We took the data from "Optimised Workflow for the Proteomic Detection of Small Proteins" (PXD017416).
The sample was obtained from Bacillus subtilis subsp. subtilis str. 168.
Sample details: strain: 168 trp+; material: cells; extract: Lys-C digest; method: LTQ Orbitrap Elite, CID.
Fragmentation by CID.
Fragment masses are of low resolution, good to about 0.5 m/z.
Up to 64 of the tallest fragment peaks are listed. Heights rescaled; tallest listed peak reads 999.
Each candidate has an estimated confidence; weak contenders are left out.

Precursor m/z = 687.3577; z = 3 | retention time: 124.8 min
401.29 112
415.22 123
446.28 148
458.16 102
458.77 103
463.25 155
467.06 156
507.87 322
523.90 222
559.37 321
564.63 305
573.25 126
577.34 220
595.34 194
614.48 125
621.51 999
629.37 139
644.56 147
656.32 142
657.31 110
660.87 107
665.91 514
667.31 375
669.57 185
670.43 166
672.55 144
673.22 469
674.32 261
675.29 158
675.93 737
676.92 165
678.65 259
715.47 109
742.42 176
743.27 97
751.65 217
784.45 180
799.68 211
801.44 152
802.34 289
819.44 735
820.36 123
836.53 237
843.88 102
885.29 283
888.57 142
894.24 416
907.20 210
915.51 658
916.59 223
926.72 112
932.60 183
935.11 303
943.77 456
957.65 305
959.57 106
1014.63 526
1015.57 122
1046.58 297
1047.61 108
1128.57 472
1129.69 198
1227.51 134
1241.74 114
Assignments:
ion	m/z
b4 or y4-NH3	446.28
y4	463.25
b9++	507.87
y9++	523.90
b5	559.37
b10++ or y10-H2O++	564.63
y10++	573.25
y5	577.34
b11++	621.51
y12++	673.22
b6	715.47
b13++ or y13-H2O++	742.42
y13++	751.65
b7-H2O	784.45
y7-H2O	801.44
b7	802.34
y7	819.44
y7 isotope	820.36
y15++	836.53
y16++	894.24
b16++	907.20
b8	915.51
b8 isotope	916.59
y8	932.60
y17++	943.77
b17++	957.65
b9	1014.63
b9 isotope	1015.57
y9	1046.58
y9 isotope	1047.61
b10	1128.57
b10 isotope	1129.69
b11	1241.74
Assignment: [Carbamyl]-MVDGIRSLVNLQNNSQTK
Conf.: fairly confident
Mods: carbamylation on the N-terminus
Formula: C84H146N28O30S
Calculated monoisotopic mass: 2059.0480 Da
Precursor error: +1.6 ppm
Matched intensity: 62%
Backbone bonds with an ion: 14 of 17
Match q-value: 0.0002
Species: Bacillus subtilis
Precursor neutral mass: 2059.051 Da